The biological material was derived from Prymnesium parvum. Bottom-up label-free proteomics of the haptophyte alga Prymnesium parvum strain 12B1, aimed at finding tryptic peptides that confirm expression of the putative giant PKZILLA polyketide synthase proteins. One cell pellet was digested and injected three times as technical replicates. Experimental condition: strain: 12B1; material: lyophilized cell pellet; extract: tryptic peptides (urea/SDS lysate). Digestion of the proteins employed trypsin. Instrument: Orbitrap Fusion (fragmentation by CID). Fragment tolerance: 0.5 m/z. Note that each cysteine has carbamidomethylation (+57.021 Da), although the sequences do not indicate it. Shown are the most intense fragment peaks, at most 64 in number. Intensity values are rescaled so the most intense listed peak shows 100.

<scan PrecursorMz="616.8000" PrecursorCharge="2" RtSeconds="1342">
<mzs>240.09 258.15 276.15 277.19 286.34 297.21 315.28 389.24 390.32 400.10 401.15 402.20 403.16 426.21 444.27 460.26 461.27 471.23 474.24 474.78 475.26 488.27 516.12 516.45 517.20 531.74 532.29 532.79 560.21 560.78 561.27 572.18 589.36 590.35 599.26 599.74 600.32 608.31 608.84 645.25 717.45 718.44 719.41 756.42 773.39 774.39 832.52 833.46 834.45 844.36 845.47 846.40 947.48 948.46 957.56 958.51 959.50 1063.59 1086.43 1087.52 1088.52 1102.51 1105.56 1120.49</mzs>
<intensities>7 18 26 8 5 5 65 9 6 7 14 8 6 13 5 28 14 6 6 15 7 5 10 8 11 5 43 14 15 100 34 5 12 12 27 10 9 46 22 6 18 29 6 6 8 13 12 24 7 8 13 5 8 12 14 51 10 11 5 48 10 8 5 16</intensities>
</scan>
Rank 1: IGDDDKEAIEK
Estimated confidence: confident
Runners-up: -
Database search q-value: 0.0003; Observed mass: 1231.585 Da; Stretches of unproven order: none
Peak labels:
258.15 a3 or y2-H2O
276.15 y2
389.24 y3
401.15 b4
460.26 y4
474.24 y8++
488.27 a5
516.12 b5
531.74 y9++
560.21 y10++
589.36 y5
717.45 y6
756.42 b7-NH3
773.39 b7
832.52 y7
844.36 b8
947.48 y8
957.56 b9
1086.43 b10
1102.51 y10-NH3